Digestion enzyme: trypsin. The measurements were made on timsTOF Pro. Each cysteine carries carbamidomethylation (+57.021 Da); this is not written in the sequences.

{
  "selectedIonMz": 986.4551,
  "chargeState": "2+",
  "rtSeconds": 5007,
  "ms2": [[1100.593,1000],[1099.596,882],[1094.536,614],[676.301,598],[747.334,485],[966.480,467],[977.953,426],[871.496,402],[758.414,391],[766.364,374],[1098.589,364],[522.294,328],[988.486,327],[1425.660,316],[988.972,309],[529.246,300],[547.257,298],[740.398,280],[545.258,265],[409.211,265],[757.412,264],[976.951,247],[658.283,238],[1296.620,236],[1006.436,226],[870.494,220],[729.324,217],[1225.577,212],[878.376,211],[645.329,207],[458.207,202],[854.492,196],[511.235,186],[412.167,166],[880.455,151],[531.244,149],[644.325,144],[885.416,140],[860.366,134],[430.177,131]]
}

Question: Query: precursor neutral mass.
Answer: 1970.896 Da [(m/z − 1.00728) × 2].

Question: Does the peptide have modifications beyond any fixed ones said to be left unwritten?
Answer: No modifications to list.

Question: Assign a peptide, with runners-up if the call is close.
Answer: MAASSVEAMQSIDELFDK
Certainty: very strong
Other contenders: none close

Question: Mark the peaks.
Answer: 409.21: y3, 430.18: b5-H2O, 522.29: y4, 529.25: b6-H2O, 547.26: b6, 658.28: b7-H2O, 676.30: b7, 729.32: b8-H2O, 747.33: b8, 766.36: y6, 860.37: b9-H2O, 878.38: b9, 885.42: y16 2+, 966.48: y8, 977.95: parent-NH3 2+, 1006.44: b10, 1094.54: y9, 1225.58: y10, 1296.62: y11, 1425.66: y12

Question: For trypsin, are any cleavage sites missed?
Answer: There are none.

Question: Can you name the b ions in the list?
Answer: b6, b7, b8, b9 and b10.